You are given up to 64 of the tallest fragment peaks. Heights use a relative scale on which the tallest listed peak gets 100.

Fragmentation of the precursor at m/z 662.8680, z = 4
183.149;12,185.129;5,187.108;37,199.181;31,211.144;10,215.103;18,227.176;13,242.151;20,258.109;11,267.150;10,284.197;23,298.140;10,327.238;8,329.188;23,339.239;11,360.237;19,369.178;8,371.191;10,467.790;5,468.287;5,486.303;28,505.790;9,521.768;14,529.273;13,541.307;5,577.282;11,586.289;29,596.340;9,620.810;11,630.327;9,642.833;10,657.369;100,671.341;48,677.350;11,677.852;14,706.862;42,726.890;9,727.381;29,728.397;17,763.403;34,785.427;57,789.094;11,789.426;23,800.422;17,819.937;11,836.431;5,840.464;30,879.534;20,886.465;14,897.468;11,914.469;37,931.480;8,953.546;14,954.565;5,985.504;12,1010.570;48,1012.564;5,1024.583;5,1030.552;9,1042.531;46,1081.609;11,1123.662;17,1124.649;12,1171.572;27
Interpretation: LGIPLKEQMILAGIEGAEGAPAEGRK
Probability correct: 0.99
Mods: none | Molecular formula: C116H198N32O36S | Monoisotopic mass: 2647.4367 Da | Mass error: +2.3 ppm | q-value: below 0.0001 | From protein: Iron-regulated ABC transporter membrane component SufB (Pden_3964, A1B936) | Position in protein: 126-151 | Species: Paracoccus denitrificans | Precursor neutral mass: 2647.443 Da
Explained peaks:
  183.149 internal-IP-CO
  185.129 internal-LA
  199.181 internal-IL-CO
  211.144 internal-IP
  227.176 internal-IL
  242.151 internal-LAG
  258.109 internal-EQ
  284.197 b3
  298.140 internal-PAE
  329.188 y6²⁺
  339.239 internal-PLK
  360.237 y3
  369.178 internal-APAE
  371.191 internal-AGIE
  505.790 b9²⁺
  521.768 y11²⁺
  577.282 y12-H2O²⁺
  586.289 y12²⁺
  596.340 internal-PLKEQ
  642.833 y13²⁺
  657.369 y6
  671.341 y14²⁺
  706.862 y15²⁺
  727.381 internal-PLKEQM
  763.403 y16²⁺
  785.427 y8
  789.094 y23³⁺
  789.426 y23³⁺ iso1
  819.937 y17²⁺
  879.534 b8
  914.469 y9
  985.504 y10
  1010.570 b9
  1042.531 y11
  1123.662 b10
  1171.572 y12

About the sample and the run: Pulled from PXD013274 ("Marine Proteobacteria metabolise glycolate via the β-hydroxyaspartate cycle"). In terms of species, the sample is from Paracoccus denitrificans PD1222. Recorded for this sample: strain: PD1222; material: cells; time: mid-exponential phase; extract: SDS lysate, tryptic peptides (SP3). Proteolysis was carried out with trypsin. Spectra were acquired on Q Exactive.